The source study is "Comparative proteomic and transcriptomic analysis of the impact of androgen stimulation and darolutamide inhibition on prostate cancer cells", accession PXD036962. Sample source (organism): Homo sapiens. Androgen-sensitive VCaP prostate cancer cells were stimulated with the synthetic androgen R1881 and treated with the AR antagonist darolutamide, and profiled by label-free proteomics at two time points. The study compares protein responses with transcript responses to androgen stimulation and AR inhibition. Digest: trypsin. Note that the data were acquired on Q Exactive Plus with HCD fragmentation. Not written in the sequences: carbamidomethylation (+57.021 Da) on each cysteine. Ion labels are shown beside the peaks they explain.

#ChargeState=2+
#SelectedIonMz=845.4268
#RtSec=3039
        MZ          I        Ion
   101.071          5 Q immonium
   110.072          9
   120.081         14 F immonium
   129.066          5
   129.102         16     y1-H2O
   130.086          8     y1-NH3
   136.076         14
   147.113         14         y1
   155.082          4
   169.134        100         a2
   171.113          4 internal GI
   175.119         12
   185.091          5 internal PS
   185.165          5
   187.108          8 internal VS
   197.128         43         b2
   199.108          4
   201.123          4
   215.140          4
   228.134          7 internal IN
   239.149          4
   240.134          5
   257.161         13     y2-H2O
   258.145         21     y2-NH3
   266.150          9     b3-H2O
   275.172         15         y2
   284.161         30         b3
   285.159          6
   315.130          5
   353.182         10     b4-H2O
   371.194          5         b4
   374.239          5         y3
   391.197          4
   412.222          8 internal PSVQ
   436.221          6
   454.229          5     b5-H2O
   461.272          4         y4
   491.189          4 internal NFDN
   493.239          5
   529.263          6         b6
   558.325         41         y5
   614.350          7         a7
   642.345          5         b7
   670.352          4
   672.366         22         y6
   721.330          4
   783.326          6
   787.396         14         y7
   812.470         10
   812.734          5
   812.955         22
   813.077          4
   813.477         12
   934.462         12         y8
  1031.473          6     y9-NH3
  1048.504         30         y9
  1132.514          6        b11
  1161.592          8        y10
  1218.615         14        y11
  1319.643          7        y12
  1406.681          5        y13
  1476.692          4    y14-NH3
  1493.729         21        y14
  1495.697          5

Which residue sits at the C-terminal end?
The residue is lysine (K).

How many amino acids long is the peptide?
It has 16 residues.

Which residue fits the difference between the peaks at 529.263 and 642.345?
The peaks are 113.082 apart, matching leucine or isoleucine (L/I) with residue mass 113.084.

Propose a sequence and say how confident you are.
1) PVSSTGINFDNPSVQK, 99%